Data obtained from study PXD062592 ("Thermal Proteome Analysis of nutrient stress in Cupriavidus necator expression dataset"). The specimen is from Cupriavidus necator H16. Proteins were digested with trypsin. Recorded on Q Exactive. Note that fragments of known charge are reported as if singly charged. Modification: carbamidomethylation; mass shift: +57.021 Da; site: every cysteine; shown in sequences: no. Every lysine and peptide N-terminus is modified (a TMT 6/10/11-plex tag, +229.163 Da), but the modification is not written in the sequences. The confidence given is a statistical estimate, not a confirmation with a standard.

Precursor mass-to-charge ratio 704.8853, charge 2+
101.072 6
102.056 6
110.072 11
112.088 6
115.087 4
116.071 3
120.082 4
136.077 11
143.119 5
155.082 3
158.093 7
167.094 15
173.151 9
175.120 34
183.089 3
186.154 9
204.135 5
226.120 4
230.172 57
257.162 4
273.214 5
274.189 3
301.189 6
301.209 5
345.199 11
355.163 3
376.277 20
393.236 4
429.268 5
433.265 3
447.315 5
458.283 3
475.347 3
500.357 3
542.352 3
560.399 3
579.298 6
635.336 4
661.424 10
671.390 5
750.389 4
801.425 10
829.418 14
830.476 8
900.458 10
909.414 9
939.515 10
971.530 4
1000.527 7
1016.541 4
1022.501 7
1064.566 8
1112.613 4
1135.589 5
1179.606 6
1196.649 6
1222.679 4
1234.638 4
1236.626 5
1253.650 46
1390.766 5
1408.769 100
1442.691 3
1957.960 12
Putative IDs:
1. DIYEASVGAVR [90%]
Mods: only the fixed ones | Precursor error: -0.0 ppm | Matched intensity: 41% | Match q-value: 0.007 | Protein: AMP nucleosidase (amn, Q0K548) | Protein positions: 33-43
Matched peaks: 1408.769 is p, 230.172 is intact tag, 175.120 is y1, 345.199 is b1, 136.077 is immonium Y, 158.093 is y1-17, 102.056 is immonium E, 112.088 is immonium R-17, 1135.589 is b9, 257.162 is y2-17, 750.389 is b4, 458.283 is b2, 274.189 is y2
Looks chimeric with: YADNSELLVR (2+, m/z 704.89): 500.357 is y4, 579.298 is b3, 830.476 is y7, 909.414 is b6, 1016.541 is y9, 1022.501 is b7